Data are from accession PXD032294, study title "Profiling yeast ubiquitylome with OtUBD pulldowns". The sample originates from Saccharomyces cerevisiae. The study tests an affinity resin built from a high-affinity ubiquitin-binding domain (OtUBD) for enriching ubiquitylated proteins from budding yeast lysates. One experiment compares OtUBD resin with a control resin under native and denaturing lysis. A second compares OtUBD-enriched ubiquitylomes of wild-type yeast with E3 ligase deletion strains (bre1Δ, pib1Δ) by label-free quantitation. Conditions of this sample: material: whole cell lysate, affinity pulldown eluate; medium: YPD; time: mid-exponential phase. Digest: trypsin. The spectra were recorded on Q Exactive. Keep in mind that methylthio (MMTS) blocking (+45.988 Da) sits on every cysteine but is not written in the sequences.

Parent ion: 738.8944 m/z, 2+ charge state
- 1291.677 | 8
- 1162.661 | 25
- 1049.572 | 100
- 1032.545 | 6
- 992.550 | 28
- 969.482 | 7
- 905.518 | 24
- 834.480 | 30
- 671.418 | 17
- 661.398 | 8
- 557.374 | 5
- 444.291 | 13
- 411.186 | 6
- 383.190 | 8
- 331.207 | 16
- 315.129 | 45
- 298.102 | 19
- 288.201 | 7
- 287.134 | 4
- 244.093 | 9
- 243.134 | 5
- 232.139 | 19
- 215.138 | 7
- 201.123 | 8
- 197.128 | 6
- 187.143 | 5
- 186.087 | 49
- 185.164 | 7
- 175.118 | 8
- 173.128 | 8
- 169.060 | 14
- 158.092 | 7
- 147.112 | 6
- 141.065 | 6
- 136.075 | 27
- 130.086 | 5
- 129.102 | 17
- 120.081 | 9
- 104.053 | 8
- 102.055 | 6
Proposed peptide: ANELGSAYNLLVGR
ID confidence: 99%
Modified residues: none | Chemical formula: C64H105N19O21 | Calculated monoisotopic mass: 1475.7732 Da | Mass error: +0.7 ppm | Intensity explained: 80% | Backbone bonds with an ion: 12 of 13 | Organism: Saccharomyces cerevisiae
Peak assignments: 1049.572 -> y10; 186.087 -> b2; 315.129 -> b3; 834.480 -> y7; 992.550 -> y9; 136.075 -> Imm-Y; 1162.661 -> y11; 905.518 -> y8; 298.102 -> b3-NH3; 232.139 -> y2; 671.418 -> y6; 331.207 -> y3; 169.060 -> b2-NH3; 444.291 -> y4; 244.093 -> internal NE; 175.118 -> y1; 158.092 -> a2; 215.138 -> internal EL-CO; 411.186 -> b4-NH3; 102.055 -> Imm-E; 1032.545 -> y10-NH3; 557.374 -> y5; 243.134 -> internal EL; 287.134 -> a3